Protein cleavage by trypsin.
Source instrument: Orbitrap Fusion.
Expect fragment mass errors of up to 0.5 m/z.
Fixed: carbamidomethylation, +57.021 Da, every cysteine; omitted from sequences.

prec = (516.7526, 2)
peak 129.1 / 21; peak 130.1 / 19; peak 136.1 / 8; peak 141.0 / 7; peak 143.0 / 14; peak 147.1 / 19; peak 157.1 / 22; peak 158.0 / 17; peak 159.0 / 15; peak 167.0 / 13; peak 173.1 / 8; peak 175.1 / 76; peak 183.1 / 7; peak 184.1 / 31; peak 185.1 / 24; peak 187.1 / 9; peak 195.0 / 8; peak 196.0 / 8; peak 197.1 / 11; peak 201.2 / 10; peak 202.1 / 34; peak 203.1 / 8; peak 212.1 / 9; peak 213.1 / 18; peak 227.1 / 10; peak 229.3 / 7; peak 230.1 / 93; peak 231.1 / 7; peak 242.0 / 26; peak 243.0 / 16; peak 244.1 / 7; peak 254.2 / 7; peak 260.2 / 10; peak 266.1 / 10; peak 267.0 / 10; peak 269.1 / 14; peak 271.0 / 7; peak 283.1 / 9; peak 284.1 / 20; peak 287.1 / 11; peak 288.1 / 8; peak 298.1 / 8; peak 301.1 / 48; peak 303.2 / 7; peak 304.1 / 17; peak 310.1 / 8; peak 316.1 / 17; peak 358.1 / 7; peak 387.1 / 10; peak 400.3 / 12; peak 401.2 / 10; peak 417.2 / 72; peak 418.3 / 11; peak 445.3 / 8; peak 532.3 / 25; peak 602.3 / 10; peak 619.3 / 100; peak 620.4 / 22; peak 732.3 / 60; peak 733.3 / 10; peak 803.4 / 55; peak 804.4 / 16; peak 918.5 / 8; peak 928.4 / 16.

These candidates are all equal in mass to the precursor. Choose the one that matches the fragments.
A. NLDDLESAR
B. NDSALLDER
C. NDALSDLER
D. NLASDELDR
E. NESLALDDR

C fits best.

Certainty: very strong
Fragment assignments: y5 (619.3) | b2 (230.1) | y1 (175.1) | y3 (417.2) | y6 (732.3) | y7 (803.4) | b3 (301.1) | a2 (202.1) | y4 (532.3) | y5 iso1 (620.4) | y1-H2O (157.1) | b3-NH3 (284.1) | b2-NH3 (213.1) | y2 (304.1) | y7 iso1 (804.4) | y3 iso1 (418.3) | y6 iso1 (733.3) | b3-H2O (283.1) | b2-H2O (212.1) | y8 (918.5) | y5 2+ (310.1)